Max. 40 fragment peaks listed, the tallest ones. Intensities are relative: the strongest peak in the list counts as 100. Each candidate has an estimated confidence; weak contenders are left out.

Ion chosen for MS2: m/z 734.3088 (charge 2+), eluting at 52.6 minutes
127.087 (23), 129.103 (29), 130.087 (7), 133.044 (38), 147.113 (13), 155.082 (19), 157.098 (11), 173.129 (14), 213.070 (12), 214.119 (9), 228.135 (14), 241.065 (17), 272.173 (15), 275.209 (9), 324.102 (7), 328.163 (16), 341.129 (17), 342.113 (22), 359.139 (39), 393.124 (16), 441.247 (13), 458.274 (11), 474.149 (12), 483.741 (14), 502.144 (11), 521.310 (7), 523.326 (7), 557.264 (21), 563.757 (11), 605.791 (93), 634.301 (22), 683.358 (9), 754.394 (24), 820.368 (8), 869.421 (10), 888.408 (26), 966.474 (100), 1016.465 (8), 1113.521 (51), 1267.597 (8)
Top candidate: C(+39.99)PTC(+57.02)PDAC(+57.02)TFKK (75%)
Neutral mass: 1466.603 Da
Fragment annotation: 147.113: y1 +K | 275.209: y2 +K | 523.326: y4 +TF | 683.358: y5 +C(+57.02) | 754.394: y6 +A | 869.421: y7 +D | 966.474: y8 +P | 483.741: y8^2 | 563.757: y9^2 +C(+57.02) | 241.065: b2 +C(+39.99)P | 342.113: b3 +T | 502.144: b4 +C(+57.02) | 129.103: y1-H2O | 130.087: y1-NH3 | 324.102: b3-H2O | 213.070: a2 | 474.149: a4 | 341.129: internal PTC(+57.02)-H2O | 359.139: internal PTC(+57.02) | 133.044: C(cam) immonium

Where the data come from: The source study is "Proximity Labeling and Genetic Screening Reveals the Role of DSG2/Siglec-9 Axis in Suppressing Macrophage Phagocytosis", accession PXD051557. The sample was obtained from Homo sapiens. Recorded for this sample: strain: A375 melanoma cell line; material: cells; extract: streptavidin enrichment of biotinylated proteins. The enzyme used for digestion was trypsin. Instrument and fragmentation method: Q Exactive, HCD.